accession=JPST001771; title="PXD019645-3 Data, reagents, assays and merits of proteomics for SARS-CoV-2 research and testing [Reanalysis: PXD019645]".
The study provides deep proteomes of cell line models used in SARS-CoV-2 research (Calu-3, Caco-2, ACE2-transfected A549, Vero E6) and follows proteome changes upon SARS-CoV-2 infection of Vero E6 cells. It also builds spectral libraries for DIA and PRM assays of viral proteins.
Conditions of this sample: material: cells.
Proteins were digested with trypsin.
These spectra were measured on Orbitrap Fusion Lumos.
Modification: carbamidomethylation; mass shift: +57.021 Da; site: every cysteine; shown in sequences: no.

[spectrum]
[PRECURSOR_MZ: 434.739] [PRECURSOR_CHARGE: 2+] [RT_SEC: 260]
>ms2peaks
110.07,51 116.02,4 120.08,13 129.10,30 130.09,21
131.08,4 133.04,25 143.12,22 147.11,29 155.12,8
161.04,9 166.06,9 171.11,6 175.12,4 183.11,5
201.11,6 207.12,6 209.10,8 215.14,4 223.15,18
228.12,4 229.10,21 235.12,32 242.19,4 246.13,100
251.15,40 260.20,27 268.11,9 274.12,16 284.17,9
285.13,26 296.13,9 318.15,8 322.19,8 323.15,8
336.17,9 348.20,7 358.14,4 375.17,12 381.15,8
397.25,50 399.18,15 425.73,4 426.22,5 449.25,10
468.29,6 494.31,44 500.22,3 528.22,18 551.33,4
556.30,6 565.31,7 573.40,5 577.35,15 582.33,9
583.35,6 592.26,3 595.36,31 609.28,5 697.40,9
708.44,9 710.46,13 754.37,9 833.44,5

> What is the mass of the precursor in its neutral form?
It is 867.463 Da, since (m/z − 1.00728) × 2 gives that value.

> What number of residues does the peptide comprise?
Its length is 7 residues.

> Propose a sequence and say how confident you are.
- CLTPHLK	high

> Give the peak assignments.
mz,ion
246.13,a2
110.07,immonium H
397.25,y3
494.31,y4
251.15,internal HL
235.12,internal PH
595.36,y5
129.10,y1-18
147.11,y1
260.20,y2
133.04,a1
130.09,y1-17
223.15,internal HL-28
274.12,b2
577.35,y5-18
375.17,b3
449.25,internal LTPH
336.17,internal TPH
296.13,b5-18(2+)
708.44,y6
318.15,internal TPH-18
348.20,internal PHL
207.12,internal PH-28
426.22,precursor-17(2+)
609.28,b5
242.19,y2-18
215.14,internal LT
425.73,precursor-18(2+)

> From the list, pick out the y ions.
y1, y2, y3, y4, y5 and y6.

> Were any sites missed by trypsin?
No missed sites.

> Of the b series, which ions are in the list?
b2, b3 and b5.

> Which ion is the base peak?
m/z: 246.13 | Ion: a2 | Description: the first 2 residues (CL), charge 1+, minus CO